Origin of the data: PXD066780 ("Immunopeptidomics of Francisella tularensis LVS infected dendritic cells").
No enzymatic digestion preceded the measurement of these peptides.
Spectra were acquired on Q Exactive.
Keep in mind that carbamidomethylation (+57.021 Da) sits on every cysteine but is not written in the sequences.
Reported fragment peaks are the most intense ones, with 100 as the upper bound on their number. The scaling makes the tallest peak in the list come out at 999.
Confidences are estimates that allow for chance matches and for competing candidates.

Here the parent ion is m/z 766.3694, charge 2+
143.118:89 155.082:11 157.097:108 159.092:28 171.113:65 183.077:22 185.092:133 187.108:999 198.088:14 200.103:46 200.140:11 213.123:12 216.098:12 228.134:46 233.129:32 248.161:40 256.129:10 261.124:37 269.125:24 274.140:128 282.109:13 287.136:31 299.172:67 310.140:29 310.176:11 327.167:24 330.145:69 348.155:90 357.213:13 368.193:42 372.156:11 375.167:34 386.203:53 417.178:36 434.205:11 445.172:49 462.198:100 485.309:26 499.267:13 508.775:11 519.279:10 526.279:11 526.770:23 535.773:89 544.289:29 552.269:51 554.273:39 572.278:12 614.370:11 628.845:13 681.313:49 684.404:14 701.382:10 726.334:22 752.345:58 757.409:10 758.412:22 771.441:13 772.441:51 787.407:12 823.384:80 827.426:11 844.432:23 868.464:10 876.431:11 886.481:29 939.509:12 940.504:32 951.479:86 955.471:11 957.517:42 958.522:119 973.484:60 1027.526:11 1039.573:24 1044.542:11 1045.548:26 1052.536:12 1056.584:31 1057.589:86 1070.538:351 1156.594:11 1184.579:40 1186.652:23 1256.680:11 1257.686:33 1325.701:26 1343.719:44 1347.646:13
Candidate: SPYNPPDLEEAAKT (99%)
Modifications: none
Molecular formula: C67H102N16O25
Intensity explained: 31%
Peak identities: 157.097 -> a2 | 185.092 -> b2 | 248.161 -> y2 | 310.140 -> int. PPD | 330.145 -> b3-H2O | 348.155 -> b3 | 375.167 -> int. PYN | 434.205 -> a4 | 445.172 -> b4-NH3 | 462.198 -> b4 | 519.279 -> y5 | 526.770 -> y10-H2O^2 | 535.773 -> y10^2 | 552.269 -> int. PPDLE | 681.313 -> int. PPDLEE | 876.431 -> y8 | 955.471 -> y9-H2O | 973.484 -> y9 | 1052.536 -> y10-H2O | 1070.538 -> y10 | 1184.579 -> y11 | 1347.646 -> y12